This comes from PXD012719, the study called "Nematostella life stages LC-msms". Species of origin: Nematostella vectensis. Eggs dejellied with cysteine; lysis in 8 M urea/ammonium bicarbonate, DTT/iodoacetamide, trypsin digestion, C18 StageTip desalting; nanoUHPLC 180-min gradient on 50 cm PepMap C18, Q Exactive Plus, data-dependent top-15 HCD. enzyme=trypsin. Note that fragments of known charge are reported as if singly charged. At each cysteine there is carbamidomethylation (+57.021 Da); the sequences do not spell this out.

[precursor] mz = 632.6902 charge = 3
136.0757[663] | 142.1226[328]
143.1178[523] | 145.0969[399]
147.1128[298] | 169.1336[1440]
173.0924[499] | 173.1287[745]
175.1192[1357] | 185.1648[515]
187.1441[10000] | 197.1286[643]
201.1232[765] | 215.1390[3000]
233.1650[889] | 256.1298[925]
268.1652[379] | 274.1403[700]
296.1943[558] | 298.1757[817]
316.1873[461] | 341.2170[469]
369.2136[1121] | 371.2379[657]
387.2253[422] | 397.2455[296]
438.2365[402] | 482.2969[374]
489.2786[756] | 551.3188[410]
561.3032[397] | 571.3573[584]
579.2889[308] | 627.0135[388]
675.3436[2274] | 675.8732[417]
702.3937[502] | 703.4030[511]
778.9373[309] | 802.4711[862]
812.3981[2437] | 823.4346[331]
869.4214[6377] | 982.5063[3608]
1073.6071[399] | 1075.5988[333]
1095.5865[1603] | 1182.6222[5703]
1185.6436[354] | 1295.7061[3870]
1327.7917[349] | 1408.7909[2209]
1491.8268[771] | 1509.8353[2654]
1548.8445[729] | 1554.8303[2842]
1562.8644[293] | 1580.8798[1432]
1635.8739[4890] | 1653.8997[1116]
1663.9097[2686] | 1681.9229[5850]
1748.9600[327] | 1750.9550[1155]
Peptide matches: {"TLTATLLSLLGHGENSIR": "high"}
Mods: none
Molecular formula: C82H142N24O27
Share of listed intensity explained: 72%
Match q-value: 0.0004
Neutral mass: 1895.049 Da
Ion assignments:
136.0757[663] none | 142.1226[328] none
143.1178[523] none | 145.0969[399] int TA-CO
147.1128[298] none | 169.1336[1440] none
173.0924[499] int TA | 173.1287[745] int LS-CO
175.1192[1357] y1 | 185.1648[515] none
187.1441[10000] a2 | 197.1286[643] b2-H2O
201.1232[765] int LS | 215.1390[3000] b2
233.1650[889] none | 256.1298[925] int TAT-H2O
268.1652[379] none | 274.1403[700] int TAT
296.1943[558] none | 298.1757[817] b3-H2O
316.1873[461] b3 | 341.2170[469] none
369.2136[1121] b4-H2O | 371.2379[657] none
387.2253[422] b4 | 397.2455[296] none
438.2365[402] none | 482.2969[374] none
489.2786[756] y4 | 551.3188[410] none
561.3032[397] none | 571.3573[584] none
579.2889[308] none | 627.0135[388] precursor-NH3 3+
675.3436[2274] y6 | 675.8732[417] none
702.3937[502] none | 703.4030[511] none
778.9373[309] none | 802.4711[862] none
812.3981[2437] y7 | 823.4346[331] none
869.4214[6377] y8 | 982.5063[3608] y9
1073.6071[399] none | 1075.5988[333] none
1095.5865[1603] y10 | 1182.6222[5703] y11
1185.6436[354] none | 1295.7061[3870] y12
1327.7917[349] none | 1408.7909[2209] y13
1491.8268[771] y14-H2O | 1509.8353[2654] y14
1548.8445[729] none | 1554.8303[2842] none
1562.8644[293] y15-H2O | 1580.8798[1432] y15
1635.8739[4890] none | 1653.8997[1116] none
1663.9097[2686] y16-H2O | 1681.9229[5850] y16
1748.9600[327] none | 1750.9550[1155] none